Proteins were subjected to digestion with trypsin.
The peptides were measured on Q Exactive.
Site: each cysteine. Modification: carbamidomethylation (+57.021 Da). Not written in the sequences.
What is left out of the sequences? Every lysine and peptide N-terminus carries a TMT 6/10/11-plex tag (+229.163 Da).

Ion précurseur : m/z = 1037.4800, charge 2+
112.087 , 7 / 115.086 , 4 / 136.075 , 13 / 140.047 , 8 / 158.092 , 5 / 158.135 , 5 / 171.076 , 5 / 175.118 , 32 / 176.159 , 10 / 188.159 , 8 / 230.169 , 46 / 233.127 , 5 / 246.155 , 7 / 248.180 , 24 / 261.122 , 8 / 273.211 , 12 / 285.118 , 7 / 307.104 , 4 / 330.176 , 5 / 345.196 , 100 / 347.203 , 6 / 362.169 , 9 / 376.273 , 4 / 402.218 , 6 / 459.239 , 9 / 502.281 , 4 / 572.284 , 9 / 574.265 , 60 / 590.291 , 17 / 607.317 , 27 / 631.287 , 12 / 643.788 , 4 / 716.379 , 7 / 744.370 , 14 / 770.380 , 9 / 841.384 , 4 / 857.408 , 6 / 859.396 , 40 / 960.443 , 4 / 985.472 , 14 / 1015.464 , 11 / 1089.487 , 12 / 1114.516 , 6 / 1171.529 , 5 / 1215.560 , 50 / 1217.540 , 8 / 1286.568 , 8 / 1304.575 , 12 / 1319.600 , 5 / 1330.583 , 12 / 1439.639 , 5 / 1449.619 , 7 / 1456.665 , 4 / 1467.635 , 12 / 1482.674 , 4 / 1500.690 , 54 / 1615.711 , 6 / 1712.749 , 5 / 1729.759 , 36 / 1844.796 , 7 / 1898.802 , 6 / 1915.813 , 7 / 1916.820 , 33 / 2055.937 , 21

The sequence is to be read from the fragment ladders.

Precursor: m/z 1037.4800; charge: 2+; neutral mass: 2072.945 Da.

With water plus a proton (19.018) as the starting point, the y ladder from the C-terminus reads:
y1 175.118: +156.100 = R
y2 246.155: +71.037 = A
y3 347.203: +101.048 = T
y5 607.317: +260.114 = possibly L/I + M(+15.99), or P + Y (order not shown)
y6 770.380: +163.063 = Y
y7 857.408: +87.028 = S
y8 985.472: +128.064 = Q
y9 1114.516: +129.044 = E
y10 1215.560: +101.044 = T
y11 1330.583: +115.023 = D
y13 1500.690: +170.107 = possibly A + V, or G + L/I (order not shown)
y14 1615.711: +115.021 = D
y15 1729.759: +114.048 = N
Last y ion to MH+: 344.19 = perhaps D, after taking off the terminal +229.16

The b ladder begins at 1.007 (a proton) and is read from the N-terminus:
b1 345.196: +344.189 = perhaps D, after taking off the terminal +229.16
b2 459.239: +114.043 = N
b3 574.265: +115.026 = D
b4 631.287: +57.022 = G
b5 744.370: +113.083 = L/I
b6 859.396: +115.026 = D
b7 960.443: +101.047 = T
b8 1089.487: +129.044 = E
b9 1217.540: +128.053 = Q
b10 1304.575: +87.035 = S
b11 1467.635: +163.060 = Y

Reading, N- to C-terminus: <gap 344.189>NDGLDTEQSY<gap 260.114>TAR (unresolved stretches are given as masses). I and L are not distinguished.

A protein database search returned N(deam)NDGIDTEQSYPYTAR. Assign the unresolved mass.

344.189 Da is (tmt)-N(deam), whose residues add up to 344.190.
260.114 Da is PY, whose residues add up to 260.116.
Whole peptide: calculated 2072.949 Da, measured 2072.945.

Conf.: 99%
Fragment annotation: 345.196 b1; 574.265 b3; 1500.690 y13; 1215.560 y10; 230.169 tag ion; 859.396 b6; 1729.759 y15; 175.118 y1; 607.317 y5; 590.291 y5-NH3; 985.472 y8; 744.370 b5; 136.075 Y immonium; 1089.487 b8; 1330.583 y11; 1467.635 b11; 1304.575 b10; 631.287 b4; 770.380 y6; 459.239 b2; 362.169 int. PYT; 1286.568 b10-H2O; 1217.540 b9; 261.122 int. YP; 246.155 y2; 716.379 a5; 1449.619 b11-H2O; 112.087 R-NH3 immonium; 857.408 y7; 1615.711 y14; 1114.516 y9; 347.203 y3; 233.127 int. YP-CO; 1439.639 a11; 330.176 y3-NH3; 158.092 y1-NH3; 960.443 b7; 1482.674 y13-H2O; 841.384 b6-H2O